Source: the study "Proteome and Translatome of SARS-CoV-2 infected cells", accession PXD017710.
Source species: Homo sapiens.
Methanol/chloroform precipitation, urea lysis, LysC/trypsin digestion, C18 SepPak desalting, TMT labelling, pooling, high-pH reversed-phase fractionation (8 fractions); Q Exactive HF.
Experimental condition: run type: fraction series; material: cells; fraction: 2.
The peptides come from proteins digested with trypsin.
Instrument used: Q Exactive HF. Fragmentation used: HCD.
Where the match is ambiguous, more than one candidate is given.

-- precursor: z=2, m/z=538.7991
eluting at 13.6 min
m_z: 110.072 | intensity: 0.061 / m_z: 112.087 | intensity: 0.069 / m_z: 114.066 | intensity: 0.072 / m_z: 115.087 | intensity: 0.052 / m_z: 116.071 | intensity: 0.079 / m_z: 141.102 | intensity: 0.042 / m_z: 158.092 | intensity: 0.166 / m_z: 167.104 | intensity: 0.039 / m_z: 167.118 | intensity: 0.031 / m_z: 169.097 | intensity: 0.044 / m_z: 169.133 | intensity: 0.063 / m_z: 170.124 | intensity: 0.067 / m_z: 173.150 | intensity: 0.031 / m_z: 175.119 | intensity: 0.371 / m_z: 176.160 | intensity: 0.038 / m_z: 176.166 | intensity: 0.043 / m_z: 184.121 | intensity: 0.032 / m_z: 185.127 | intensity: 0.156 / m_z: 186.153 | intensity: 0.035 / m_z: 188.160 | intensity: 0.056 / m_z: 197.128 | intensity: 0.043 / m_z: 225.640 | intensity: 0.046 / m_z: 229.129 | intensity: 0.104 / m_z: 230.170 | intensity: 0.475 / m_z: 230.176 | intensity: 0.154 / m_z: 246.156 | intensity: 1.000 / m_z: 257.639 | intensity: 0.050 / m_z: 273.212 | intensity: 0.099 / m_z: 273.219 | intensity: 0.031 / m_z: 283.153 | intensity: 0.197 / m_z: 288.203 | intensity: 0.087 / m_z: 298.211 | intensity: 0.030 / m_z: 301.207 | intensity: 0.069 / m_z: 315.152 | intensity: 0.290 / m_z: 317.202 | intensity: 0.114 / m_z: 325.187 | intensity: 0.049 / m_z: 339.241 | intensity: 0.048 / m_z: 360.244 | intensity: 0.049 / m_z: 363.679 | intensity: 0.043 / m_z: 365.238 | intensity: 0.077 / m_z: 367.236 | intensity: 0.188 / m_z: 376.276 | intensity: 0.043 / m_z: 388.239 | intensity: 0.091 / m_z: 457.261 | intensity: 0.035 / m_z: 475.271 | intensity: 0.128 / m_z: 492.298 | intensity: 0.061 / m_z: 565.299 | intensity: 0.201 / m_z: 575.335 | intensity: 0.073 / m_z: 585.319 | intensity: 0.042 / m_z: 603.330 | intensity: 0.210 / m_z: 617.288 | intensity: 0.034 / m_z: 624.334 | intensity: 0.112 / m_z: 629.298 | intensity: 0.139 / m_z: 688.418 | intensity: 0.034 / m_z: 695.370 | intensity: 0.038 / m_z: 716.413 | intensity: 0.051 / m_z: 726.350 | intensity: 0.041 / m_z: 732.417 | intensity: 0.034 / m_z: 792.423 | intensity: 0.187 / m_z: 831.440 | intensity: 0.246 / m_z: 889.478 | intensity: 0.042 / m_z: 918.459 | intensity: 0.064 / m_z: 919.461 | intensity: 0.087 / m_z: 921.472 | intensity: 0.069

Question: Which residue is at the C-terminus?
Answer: Arginine (R)

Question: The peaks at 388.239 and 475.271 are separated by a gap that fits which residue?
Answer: The residue matching the gap of 87.032 is serine (S), residue mass 87.032.

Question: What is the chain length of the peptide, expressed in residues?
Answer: Its length is 8 residues.

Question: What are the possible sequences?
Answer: (+229.16)-SASQLDAR
Confidence: 99%

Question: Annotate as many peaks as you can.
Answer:
112.087: immonium R-NH3
158.092: y1-NH3+
175.119: y1+
229.129: y2-NH3+
230.170: cleaved tag
246.156: y2+
317.202: b1+
360.244: a2+
388.239: b2+
457.261: b3-H2O+
475.271: b3+
575.335: a4+
585.319: b4-H2O+
603.330: b4+
688.418: a5+
716.413: b5+
831.440: b6+

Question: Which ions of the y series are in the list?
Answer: y1 and y2.

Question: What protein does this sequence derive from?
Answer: Adhesion G-protein coupled receptor G6 (ADGRG6, Q86SQ4), residues 852 to 859.

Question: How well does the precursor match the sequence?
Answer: The expected m/z is 538.7985, making the error +1.1 ppm.